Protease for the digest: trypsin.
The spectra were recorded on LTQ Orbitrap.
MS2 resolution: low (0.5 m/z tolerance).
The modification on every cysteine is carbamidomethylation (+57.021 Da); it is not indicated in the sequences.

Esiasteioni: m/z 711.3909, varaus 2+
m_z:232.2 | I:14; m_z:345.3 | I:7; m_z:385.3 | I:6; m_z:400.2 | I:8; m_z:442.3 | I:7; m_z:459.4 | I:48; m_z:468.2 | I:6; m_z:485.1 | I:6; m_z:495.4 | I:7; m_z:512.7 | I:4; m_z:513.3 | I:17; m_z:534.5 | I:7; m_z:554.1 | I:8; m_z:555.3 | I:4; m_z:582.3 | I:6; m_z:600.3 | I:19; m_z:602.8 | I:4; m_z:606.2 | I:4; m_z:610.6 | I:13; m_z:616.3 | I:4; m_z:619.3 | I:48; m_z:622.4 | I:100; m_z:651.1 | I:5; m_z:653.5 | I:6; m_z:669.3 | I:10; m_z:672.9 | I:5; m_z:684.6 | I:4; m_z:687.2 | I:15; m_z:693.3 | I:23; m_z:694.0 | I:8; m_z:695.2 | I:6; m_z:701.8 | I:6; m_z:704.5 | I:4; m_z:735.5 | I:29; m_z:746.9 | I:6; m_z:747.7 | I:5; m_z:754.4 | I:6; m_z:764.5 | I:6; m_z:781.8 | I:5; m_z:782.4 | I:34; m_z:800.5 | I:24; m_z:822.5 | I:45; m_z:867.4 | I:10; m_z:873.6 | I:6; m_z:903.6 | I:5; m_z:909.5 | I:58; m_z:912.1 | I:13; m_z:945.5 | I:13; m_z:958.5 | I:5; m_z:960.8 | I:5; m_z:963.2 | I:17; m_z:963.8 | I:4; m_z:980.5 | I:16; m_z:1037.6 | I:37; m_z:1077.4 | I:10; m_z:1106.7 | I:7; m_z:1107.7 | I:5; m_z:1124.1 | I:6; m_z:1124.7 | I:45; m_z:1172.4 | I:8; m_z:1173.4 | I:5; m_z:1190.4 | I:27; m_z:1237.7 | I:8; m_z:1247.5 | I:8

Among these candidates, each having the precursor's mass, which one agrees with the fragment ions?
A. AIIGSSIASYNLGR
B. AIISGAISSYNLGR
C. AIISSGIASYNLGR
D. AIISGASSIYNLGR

The answer is D.

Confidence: very strong
Ions assigned: 232.2 -> y(2) | 345.3 -> y(3) | 385.3 -> b(4) | 459.4 -> y(4) | 495.4 -> b(6)-18 | 513.3 -> b(6) | 582.3 -> b(7)-18 | 600.3 -> b(7) | 610.6 -> y(12)-18^2 | 619.3 -> y(12)^2 | 622.4 -> y(5) | 669.3 -> b(8)-18 | 687.2 -> b(8) | 735.5 -> y(6) | 782.4 -> b(9)-18 | 800.5 -> b(9) | 822.5 -> y(7) | 909.5 -> y(8) | 945.5 -> b(10)-18 | 980.5 -> y(9) | 1037.6 -> y(10) | 1077.4 -> b(11) | 1106.7 -> y(11)-18 | 1124.7 -> y(11) | 1190.4 -> b(12) | 1237.7 -> y(12)